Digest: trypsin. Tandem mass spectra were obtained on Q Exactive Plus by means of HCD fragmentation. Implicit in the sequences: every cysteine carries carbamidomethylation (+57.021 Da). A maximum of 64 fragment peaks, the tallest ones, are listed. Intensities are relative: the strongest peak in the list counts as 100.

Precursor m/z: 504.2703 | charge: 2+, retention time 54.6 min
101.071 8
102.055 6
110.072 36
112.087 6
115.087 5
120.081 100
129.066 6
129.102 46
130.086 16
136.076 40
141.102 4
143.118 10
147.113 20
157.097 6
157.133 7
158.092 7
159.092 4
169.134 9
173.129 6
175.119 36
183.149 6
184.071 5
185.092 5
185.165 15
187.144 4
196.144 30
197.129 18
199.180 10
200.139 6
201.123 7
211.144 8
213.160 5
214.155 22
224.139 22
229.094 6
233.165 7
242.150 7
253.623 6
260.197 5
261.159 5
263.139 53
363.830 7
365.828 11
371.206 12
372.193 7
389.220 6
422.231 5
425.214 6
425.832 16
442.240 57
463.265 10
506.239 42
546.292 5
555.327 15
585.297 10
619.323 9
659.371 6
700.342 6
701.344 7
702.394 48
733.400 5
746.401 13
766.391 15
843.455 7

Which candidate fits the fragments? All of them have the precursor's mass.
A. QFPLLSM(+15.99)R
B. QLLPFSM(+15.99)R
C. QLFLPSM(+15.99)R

Answer C: QLFLPSM(+15.99)R.

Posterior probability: 99%
Peak identities:
m/z 101.071: a(1)
m/z 112.087: immonium R-17
m/z 120.081: immonium F
m/z 158.092: y(1)-17
m/z 175.119: y(1)
m/z 214.155: a(2)
m/z 224.139: b(2)-18
m/z 242.150: b(2)
m/z 253.623: y(4)^2
m/z 371.206: b(3)-18
m/z 372.193: b(3)-17
m/z 389.220: b(3)
m/z 442.240: y(4)-64
m/z 506.239: y(4)
m/z 555.327: y(5)-64
m/z 619.323: y(5)
m/z 702.394: y(6)-64
m/z 766.391: y(6)